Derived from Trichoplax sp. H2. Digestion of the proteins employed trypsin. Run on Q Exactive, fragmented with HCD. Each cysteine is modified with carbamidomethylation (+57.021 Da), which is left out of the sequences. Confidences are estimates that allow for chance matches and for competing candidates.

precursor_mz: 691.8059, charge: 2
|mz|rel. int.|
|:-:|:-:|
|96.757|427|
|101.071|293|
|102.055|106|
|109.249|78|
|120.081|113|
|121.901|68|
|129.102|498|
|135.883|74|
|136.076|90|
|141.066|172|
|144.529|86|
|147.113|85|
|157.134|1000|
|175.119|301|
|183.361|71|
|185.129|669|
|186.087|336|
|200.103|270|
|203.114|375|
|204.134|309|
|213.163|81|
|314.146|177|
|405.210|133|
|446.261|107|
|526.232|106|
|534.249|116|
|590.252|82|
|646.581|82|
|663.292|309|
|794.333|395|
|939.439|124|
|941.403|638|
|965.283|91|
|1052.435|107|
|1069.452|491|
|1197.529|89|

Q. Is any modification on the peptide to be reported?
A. No, none to report.

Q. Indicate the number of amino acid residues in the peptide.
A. Length: 12 residues.

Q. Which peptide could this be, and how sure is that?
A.
1. GGAQQFMEETER: 0.99

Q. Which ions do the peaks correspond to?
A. 101.071 immonium Q | 102.055 immonium E | 120.081 immonium F | 175.119 y1 | 186.087 b3 | 314.146 b4 | 405.210 y3 | 526.232 y8-H2O^2 | 534.249 y4 | 590.252 y9-H2O^2 | 663.292 y5 | 794.333 y6 | 941.403 y7 | 1052.435 y8-NH3 | 1069.452 y8 | 1197.529 y9

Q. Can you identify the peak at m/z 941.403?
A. The peak at m/z 941.403 comes from y7, that is, the last 7 residues (FMEETER), charge 1+.

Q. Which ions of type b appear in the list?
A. b3 and b4.

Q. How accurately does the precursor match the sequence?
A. Theory gives m/z 691.8039; the error is then +2.9 ppm.

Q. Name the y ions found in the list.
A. y1, y3, y4, y5, y6, y7, y8 and y9.